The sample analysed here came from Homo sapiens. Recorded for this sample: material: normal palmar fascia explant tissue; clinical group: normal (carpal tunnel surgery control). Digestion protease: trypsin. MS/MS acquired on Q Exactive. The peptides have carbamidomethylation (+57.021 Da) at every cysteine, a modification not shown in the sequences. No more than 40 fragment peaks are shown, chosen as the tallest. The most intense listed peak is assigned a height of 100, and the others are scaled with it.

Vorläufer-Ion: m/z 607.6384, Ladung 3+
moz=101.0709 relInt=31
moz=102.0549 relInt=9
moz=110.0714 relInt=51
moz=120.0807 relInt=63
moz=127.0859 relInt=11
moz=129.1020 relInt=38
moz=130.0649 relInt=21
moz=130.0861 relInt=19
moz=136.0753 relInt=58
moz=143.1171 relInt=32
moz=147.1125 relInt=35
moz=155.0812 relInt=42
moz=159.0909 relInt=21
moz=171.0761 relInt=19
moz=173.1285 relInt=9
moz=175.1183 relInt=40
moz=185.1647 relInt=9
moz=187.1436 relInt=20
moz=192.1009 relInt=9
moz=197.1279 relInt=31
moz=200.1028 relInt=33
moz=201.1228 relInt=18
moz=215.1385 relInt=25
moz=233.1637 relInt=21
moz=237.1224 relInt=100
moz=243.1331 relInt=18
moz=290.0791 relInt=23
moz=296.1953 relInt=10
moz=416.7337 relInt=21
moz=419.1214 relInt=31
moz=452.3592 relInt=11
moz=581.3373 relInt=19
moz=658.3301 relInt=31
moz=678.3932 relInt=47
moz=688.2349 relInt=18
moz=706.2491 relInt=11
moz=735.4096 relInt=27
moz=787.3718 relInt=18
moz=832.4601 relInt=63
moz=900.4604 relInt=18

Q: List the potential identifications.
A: CEEWTIAVPGPPHSLK, confident, 99%

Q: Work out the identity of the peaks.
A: Imm-E at 102.0549, Imm-H at 110.0714, y1-H2O at 129.1020, y1-NH3 at 130.0861, y1 at 147.1125, Imm-W at 159.0909, b2 at 290.0791, y8^2 at 416.7337, b3 at 419.1214, y5 at 581.3373, y6 at 678.3932, b5-H2O at 688.2349, b5 at 706.2491, y7 at 735.4096, y8 at 832.4601